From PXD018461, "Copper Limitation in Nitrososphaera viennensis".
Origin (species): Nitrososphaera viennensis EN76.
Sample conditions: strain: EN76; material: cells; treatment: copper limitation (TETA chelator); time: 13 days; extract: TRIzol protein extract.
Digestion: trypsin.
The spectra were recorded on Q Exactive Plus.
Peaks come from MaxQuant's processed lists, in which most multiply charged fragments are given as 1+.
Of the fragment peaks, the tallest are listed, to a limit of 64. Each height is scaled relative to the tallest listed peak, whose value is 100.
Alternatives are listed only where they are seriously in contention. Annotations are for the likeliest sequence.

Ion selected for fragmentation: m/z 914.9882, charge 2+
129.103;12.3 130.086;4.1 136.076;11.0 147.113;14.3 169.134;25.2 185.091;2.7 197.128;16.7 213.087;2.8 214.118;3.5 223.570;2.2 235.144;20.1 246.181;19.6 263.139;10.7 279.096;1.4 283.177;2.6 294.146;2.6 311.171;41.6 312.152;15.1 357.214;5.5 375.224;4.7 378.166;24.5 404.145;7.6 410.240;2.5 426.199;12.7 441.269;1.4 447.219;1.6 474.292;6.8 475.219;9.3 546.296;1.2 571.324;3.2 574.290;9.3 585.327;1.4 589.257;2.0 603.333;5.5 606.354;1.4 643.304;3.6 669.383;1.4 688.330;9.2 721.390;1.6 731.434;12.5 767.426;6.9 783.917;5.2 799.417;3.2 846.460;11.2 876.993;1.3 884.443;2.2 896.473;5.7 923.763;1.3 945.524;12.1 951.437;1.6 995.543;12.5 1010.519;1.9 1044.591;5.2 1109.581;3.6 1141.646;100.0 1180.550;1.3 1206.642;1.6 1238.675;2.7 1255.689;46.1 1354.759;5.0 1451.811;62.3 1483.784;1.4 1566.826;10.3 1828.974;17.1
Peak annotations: y1-H2O = 129.103; y1-NH3 = 130.086; imm(Y) = 136.076; y1 = 147.113; PV-CO internal = 169.134; DP-CO internal = 185.091; PV internal = 197.128; DP internal = 213.087; VN internal = 214.118; a2 = 235.144; y2 = 246.181; b2 = 263.139; YD internal = 279.096; PVN internal = 311.171; y3-H2O = 357.214; y3 = 375.224; b3 = 378.166; VNPV internal = 410.240; DPVN internal = 426.199; y4 = 474.292; b4 = 475.219; a5 = 546.296; y10²⁺ = 571.324; b5 = 574.290; y5-H2O = 585.327; y5 = 603.333; b6 = 688.330; y6 = 731.434; y14²⁺ = 783.917; y7 = 846.460; b8 = 884.443; y8 = 945.524; y9 = 1044.591; y10 = 1141.646; y11 = 1255.689; y12 = 1354.759; y13 = 1451.811; y14 = 1566.826; precursor = 1828.974
Candidates, best first:
1) VYDPVNPVVDKEVEVK, 99%
PTMs: none; Chemical formula: C83H133N19O27; Theoretical neutral mass: 1827.9618 Da; Cleavages seen: 14 of 15; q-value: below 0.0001; Protein match: Uncharacterized protein (NVIE_012550, A0A060HIZ1); Residues: 74-89; Species: Nitrososphaera viennensis; Order not fixed by the main ion series: V1-Y2